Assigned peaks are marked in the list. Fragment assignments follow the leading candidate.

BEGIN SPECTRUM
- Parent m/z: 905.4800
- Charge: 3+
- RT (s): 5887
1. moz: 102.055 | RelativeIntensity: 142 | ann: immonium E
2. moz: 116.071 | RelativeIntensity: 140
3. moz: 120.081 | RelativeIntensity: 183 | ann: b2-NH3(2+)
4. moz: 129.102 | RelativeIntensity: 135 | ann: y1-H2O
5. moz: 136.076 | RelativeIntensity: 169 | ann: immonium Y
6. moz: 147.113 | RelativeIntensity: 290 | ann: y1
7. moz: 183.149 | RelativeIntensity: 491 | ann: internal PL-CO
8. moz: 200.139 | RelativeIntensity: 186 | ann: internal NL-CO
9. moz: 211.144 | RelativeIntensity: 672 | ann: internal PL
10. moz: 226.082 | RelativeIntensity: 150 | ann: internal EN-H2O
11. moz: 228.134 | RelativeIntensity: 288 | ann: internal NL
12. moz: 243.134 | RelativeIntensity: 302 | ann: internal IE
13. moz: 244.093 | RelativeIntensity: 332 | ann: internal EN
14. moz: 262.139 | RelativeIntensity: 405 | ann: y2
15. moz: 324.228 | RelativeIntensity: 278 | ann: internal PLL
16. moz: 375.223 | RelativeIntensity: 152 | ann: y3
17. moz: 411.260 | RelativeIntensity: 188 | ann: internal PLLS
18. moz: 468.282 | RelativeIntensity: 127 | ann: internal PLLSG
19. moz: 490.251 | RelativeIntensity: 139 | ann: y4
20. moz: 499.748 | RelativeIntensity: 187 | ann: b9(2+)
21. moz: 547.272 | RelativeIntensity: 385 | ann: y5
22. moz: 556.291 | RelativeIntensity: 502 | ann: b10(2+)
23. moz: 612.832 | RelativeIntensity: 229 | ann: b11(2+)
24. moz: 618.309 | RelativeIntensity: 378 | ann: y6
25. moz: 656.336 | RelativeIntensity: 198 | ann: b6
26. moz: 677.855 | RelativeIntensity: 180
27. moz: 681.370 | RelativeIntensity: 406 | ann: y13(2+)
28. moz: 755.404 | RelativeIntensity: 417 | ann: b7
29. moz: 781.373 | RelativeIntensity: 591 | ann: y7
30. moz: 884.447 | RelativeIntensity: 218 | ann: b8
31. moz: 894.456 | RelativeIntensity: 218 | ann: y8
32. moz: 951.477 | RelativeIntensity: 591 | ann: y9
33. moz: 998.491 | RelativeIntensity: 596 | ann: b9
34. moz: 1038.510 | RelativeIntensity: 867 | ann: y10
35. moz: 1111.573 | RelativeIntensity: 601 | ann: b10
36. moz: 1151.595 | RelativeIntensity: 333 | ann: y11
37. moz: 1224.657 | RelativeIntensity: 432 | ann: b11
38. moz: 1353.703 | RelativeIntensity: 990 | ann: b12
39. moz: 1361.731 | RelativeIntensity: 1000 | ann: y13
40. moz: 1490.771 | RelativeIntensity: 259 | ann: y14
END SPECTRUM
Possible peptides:
1) RVGDEVVENLIEPLLSGIYAGDIDK (very high, 99%)
Share of listed intensity explained: 98%
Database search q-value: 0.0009
Taxon: Bacillus subtilis

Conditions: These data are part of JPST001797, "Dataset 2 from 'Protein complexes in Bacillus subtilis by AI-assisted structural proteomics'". The sample was obtained from Bacillus subtilis subsp. subtilis str. 168. Sample details: strain: 168; material: cell debris (insoluble fraction); treatment: in-cell crosslinking with DSSO; fraction: SCX 7, SEC 7. Proteolytic enzyme: trypsin. Acquisition instrument: Q Exactive HF.